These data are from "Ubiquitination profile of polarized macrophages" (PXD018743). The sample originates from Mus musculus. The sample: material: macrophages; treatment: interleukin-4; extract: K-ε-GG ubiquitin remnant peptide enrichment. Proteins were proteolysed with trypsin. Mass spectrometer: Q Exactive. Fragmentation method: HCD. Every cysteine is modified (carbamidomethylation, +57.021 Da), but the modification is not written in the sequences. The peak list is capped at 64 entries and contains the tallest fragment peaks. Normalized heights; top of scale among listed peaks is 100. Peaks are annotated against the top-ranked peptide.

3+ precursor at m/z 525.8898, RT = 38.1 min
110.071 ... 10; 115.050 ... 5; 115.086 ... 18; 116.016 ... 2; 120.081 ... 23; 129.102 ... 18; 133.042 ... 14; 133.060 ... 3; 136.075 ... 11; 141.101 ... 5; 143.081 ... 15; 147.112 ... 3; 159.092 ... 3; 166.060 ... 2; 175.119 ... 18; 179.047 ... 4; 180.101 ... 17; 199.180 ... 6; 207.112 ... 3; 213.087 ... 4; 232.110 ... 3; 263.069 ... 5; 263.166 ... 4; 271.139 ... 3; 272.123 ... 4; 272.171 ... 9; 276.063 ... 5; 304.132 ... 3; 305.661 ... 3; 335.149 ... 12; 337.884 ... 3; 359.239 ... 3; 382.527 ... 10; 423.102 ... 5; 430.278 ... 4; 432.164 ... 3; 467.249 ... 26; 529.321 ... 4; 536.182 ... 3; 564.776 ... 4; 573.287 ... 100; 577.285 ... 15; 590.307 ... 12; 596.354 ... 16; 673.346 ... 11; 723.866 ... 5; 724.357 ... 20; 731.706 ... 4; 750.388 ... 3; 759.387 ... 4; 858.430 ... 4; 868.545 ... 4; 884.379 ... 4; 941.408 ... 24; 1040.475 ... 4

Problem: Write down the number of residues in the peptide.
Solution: It contains 11 residues.

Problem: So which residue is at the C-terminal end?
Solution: Arginine, symbol R.

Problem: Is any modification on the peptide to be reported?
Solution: Yes, the peptide bears oxidation on M2 and a diglycine remnant of ubiquitin on K9.

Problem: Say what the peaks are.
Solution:
175.119  y1
335.149  y2
577.285  y3
724.357  y4
884.379  y5
941.408  y6
1040.475  y7
536.182  b4
423.102  internal M(ox)DC
120.081  F immonium
133.042  C(cam) immonium

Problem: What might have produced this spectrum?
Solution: IM(ox)DCVGCFK(gg)CR
Confidence: very high

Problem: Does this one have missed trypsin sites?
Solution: No missed sites.

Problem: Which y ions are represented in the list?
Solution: y1, y2, y3, y4, y5, y6 and y7.